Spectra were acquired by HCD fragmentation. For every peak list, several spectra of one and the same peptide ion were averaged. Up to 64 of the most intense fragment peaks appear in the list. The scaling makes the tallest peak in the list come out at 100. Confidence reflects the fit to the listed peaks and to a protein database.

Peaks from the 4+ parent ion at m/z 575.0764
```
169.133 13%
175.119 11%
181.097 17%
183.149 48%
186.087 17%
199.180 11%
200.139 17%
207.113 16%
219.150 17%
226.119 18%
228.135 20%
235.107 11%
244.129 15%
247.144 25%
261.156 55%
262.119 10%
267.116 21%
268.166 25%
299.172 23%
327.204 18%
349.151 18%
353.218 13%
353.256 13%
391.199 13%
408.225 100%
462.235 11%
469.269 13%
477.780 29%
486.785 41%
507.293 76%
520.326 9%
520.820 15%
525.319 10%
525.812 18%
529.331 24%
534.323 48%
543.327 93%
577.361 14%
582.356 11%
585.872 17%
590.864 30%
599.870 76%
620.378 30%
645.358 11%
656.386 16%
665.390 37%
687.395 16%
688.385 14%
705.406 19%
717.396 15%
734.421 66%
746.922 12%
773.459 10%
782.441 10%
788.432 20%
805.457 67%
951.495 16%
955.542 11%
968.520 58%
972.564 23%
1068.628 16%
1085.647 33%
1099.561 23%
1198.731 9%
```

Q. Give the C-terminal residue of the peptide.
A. K, lysine.

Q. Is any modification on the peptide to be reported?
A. Negative.

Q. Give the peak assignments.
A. y2 +NK (261.156), y3 +F (408.225), y4 +V (507.293), y5 +L (620.378), y6 +N (734.421), y7 +A (805.457), y8 +Y (968.520), y9 +M (1099.561), b6 (705.406), b9 +PIG (972.564), b9^2+ (486.785), b10 +L (1085.647), b10^2+ (543.327), b11 +L (1198.731), b11^2+ (599.870), b12^2+ +M (665.390), b13^2+ +Y (746.922), b14^2+ +A (782.441), y2-17 (244.129), y3-17 (391.199), y6-17 (717.396), y7-17 (788.432), y8-17 (951.495), b6-18 (687.395), b6-17 (688.385), b9-17 (955.542), b9-18^2+ (477.780), b10-17 (1068.628), b10-18^2+ (534.323), b11-18^2+ (590.864), b12-18^2+ (656.386), int AN (186.087), int NL-28 (200.139), int YA-28 (207.113), int VF-28 (219.150), int NL (228.135), int YA (235.107), int VF (247.144), int FN (262.119), int PIG (268.166), int ANL (299.172), int NLV (327.204), int YAN (349.151), int YANL (462.235)

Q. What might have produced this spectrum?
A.
1) QKHPTIPIGLLMYANLVFNK, 99%

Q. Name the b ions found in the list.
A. b6, b9, b10, b11, b12, b13 and b14.